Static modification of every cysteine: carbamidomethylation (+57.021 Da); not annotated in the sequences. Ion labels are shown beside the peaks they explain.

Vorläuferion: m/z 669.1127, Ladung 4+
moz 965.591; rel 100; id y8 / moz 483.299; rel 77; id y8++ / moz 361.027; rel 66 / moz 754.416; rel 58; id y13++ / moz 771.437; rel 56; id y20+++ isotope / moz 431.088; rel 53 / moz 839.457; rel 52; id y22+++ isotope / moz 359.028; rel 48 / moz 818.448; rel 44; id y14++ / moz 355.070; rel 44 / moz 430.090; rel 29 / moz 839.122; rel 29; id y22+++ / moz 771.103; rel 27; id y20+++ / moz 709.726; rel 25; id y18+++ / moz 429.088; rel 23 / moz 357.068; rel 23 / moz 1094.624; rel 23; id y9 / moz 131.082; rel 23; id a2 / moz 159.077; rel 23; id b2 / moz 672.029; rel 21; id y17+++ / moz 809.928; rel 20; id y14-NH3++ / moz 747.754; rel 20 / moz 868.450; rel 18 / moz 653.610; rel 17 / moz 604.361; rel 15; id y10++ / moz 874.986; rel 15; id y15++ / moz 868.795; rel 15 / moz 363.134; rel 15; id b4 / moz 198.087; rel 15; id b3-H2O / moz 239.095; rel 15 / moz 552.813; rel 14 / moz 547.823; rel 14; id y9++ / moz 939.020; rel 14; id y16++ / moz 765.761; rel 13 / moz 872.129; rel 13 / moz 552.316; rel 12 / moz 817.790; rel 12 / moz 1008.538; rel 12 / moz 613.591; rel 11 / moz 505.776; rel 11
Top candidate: ASGM[Oxidation]ALLHQIQGNELEPLNRPQLK [0.90]
Precursor mass error: +5.6 ppm | Share of listed intensity explained: 59% | Species: Homo sapiens | Measured neutral mass: 2672.422 Da

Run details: This one is from Homo sapiens. The protease here was trypsin. Method used for fragmentation: HCD.